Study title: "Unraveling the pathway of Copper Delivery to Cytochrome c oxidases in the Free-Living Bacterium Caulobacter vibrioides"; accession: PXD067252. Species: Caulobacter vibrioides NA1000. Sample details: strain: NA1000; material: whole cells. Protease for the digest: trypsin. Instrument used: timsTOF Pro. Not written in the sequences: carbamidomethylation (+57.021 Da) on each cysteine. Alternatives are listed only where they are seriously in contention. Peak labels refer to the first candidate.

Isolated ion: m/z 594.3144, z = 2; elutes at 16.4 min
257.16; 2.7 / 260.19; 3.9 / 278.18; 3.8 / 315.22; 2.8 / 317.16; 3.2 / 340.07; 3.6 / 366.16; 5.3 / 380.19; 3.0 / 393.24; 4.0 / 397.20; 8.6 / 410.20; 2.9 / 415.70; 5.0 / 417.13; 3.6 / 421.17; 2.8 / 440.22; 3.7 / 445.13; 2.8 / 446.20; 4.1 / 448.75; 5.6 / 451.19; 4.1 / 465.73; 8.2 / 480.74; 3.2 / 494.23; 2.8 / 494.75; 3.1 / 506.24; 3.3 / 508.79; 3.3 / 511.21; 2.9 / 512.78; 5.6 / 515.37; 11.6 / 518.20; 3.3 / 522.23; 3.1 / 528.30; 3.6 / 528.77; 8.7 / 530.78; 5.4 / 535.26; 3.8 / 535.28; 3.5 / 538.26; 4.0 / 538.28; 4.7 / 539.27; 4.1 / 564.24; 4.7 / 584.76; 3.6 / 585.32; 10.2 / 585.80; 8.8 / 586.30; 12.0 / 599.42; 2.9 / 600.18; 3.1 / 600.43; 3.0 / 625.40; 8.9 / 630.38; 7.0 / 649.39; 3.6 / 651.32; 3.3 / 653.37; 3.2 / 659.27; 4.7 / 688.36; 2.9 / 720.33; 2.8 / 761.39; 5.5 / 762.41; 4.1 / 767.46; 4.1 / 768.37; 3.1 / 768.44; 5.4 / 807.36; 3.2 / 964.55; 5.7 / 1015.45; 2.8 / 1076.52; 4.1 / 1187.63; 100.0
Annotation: 515.37 -> y4; 630.38 -> y5 +D; 767.46 -> y6 +H; 448.75 -> y7(2+) +E; 512.78 -> y9(2+) +GA; 421.17 -> b4; 585.80 -> prec-NH3(2+); 1187.63 -> prec; 586.30 -> prec-NH3(2+)+i
Interpretation: YGAEHDIRVK [0.90]
Molecular formula: C52H82N16O16
Monoisotopic mass: 1186.6095 Da
Precursor error: +4.0 ppm
Matched intensity: 41%
Bond coverage: 5 of 9
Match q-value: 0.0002
Residues the ladder does not order: G2-A3, I7-K10